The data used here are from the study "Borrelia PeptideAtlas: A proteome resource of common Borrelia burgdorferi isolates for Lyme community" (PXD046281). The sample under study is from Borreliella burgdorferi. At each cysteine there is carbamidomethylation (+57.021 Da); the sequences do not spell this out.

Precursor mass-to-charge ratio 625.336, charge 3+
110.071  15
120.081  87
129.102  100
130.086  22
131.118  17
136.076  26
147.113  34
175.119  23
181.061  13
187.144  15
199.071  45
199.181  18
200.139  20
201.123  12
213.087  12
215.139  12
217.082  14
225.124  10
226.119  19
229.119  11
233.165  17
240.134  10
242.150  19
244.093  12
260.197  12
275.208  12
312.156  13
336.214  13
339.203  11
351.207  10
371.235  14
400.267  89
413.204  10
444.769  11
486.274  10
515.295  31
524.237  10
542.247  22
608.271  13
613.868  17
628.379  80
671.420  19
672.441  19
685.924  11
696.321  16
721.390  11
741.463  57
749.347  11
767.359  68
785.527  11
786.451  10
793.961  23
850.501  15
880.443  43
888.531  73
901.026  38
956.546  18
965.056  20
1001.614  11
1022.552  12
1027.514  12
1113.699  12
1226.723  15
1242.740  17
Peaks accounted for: {"175.119": "y(1)", "400.267": "y(3)", "515.295": "y(4)", "628.379": "y(5)", "741.463": "y(6)", "371.235": "y(6)^2", "888.531": "y(7)", "444.769": "y(7)^2", "1001.614": "y(8)", "1226.723": "y(11)", "613.868": "y(11)^2", "226.119": "int(PGA)", "242.150": "int(GAI)", "339.203": "int(LPGA)", "486.274": "int(PGAIF)", "120.081": "imm. F"}
Likeliest peptide: [+42.0106]-DM[+15.9949]ETLPGAIFIIDPKR
Confidence in the match: fairly confident, 90%
Mods: acetylation on the N-terminus and oxidation on M2
Chemical formula: C84H136N20O26S
Monoisotopic mass: 1872.9655 Da
Explained intensity: 38%
Bond coverage: 8 of 15
Measured neutral mass: 1872.986 Da
Residues whose order the peaks leave open: D1-L5, P6-A8, P14-K15